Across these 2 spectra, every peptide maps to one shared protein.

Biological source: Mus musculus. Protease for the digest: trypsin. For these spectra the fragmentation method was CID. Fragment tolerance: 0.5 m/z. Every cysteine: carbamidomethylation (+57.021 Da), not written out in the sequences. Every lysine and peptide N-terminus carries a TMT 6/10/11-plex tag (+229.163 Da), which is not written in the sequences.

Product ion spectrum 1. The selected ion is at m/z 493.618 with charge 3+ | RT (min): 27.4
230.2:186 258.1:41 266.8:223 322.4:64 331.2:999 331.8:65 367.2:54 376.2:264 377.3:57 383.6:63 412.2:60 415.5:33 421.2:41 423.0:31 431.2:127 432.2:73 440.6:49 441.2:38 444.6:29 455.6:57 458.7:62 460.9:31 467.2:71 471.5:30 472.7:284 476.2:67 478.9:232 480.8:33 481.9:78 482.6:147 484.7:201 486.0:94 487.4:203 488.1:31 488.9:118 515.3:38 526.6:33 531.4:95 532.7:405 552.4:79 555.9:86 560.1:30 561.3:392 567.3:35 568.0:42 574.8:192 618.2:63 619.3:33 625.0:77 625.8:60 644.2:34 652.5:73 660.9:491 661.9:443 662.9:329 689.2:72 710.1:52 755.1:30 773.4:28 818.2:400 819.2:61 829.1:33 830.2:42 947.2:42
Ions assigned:
y2 2+: 266.8
b1: 331.2
y1: 376.2
y1 13C: 377.3
y5 2+: 431.2
b7 2+: 552.4
y7 2+: 574.8
b3: 618.2
b3 13C: 619.3
b4: 689.2
b5: 818.2
b5 13C: 819.2
Ranked matches: {"TTWAEERK": "secure"}

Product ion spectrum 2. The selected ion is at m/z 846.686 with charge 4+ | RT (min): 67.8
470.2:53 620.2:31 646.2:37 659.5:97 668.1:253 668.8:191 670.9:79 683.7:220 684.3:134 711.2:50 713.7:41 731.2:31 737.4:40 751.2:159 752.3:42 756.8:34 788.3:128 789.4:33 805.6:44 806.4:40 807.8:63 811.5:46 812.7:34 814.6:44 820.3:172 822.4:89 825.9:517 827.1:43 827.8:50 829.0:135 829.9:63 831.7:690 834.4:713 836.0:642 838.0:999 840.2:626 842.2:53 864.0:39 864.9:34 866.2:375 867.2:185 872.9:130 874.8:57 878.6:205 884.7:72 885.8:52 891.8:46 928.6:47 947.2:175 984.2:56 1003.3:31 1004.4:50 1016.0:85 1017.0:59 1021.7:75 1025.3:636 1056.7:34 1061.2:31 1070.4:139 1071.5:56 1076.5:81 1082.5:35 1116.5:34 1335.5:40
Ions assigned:
b10 2+: 668.1
y16 3+: 683.7
y5: 711.2
b5: 751.2
b5 13C: 752.3
y6-H2O: 822.4
y6: 840.2
b6: 866.2
b6 13C: 867.2
y21 3+ or b14 2+: 878.6
y15 2+: 947.2
y7: 1003.3
b7-H2O: 1004.4
y16 2+: 1025.3
b17 2+ or b25 3+: 1070.4
y17 2+: 1082.5
y8: 1116.5
b10: 1335.5
Ranked matches: {"SFGTEDRPTDRPAPPREEIYEYIIFR": "secure"}

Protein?
Protein LSM14 homolog B (Lsm14b, Q8CGC4).

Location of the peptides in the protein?
SFGTEDRPTDRPAPPREEIYEYIIFR (45-70), TTWAEERK (333-340).

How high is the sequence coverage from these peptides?
9% (34 of 385 residues).